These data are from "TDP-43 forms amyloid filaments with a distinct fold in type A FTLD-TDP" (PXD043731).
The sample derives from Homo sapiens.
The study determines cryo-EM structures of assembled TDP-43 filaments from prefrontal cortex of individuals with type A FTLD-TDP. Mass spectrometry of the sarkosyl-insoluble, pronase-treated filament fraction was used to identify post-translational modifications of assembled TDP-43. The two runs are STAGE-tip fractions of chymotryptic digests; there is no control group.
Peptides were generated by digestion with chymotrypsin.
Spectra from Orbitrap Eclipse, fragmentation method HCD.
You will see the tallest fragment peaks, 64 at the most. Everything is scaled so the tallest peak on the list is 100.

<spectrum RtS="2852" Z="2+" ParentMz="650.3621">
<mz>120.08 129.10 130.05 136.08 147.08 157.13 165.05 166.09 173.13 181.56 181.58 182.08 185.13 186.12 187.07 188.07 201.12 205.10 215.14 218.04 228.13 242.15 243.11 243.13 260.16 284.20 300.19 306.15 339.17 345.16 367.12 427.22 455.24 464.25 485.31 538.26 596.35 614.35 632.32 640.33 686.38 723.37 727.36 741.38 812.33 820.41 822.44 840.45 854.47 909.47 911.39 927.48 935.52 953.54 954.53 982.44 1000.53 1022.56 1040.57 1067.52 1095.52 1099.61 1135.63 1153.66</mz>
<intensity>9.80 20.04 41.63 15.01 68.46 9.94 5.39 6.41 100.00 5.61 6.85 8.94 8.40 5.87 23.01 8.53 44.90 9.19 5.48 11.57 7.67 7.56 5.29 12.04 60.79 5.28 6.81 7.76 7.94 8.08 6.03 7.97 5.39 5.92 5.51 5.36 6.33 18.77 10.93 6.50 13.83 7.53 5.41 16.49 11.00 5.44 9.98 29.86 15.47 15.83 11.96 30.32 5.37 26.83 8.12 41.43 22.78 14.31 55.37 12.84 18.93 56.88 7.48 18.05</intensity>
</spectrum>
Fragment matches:
- 147.08: y1
- 260.16: y2
- 686.38: y6
- 1000.53: y9
- 1099.61: y10
- 201.12: b2
- 300.19: b3
- 485.31: b5
- 614.35: b6
- 840.45: b8
- 927.48: b9
- 464.25: b9^2
- 1040.57: b10
- 1153.66: b11
- 130.05: y1-NH3
- 242.15: y2-H2O
- 243.13: y2-NH3
- 596.35: b6-H2O
- 822.44: b8-H2O
- 909.47: b9-H2O
- 455.24: b9-H2O^2
- 1022.56: b10-H2O
- 1135.63: b11-H2O
- 173.13: a2
- 186.12: int GK
- 427.22: int PESI
Likeliest peptide: TVVGKEPESILQ [very strong, 99%]
Modifications: none | Chemical formula: C57H98N14O20 | Calculated monoisotopic mass: 1298.7082 Da | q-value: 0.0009 | Protein match: Aspartate aminotransferase, cytoplasmic (GOT1, P17174) | Species: Homo sapiens | Neutral mass: 1298.710 Da | Cleavage: one end was not made by the enzyme | Residues whose order the peaks leave open: T1-V2, G4-K5, P7-E8